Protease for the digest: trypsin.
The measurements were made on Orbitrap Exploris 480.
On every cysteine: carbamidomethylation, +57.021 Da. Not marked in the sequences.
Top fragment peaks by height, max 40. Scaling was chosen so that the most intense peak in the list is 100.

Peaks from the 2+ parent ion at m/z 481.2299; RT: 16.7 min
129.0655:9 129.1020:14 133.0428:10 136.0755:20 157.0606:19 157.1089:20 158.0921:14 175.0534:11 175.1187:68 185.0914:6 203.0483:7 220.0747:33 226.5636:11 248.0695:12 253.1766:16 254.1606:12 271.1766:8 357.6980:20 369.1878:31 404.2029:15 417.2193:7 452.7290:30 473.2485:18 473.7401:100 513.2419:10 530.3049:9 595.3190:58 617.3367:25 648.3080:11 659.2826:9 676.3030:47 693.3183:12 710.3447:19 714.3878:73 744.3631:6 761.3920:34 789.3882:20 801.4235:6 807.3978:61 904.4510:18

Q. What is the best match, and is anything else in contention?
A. CSPSLNQR
Assignment confidence: very high, 99%
Other contenders: -

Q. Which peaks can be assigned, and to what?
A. 175.1187 -> y(1), 417.2193 -> y(3), 530.3049 -> y(4), 617.3367 -> y(5), 714.3878 -> y(6), 357.6980 -> y(6)++, 801.4235 -> y(7), 248.0695 -> b(2), 659.2826 -> b(6), 157.1089 -> y(1)-H2O, 158.0921 -> y(1)-NH3, 133.0428 -> a(1), 220.0747 -> a(2)

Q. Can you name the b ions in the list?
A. b2 and b6.

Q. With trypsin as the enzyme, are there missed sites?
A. No.

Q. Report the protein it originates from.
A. Transcriptional regulator with HTH domain and aminotransferase domain (Ferpe_0343, H9UAE1), residues 277 to 284.

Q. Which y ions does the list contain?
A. y1, y3, y4, y5, y6 and y7.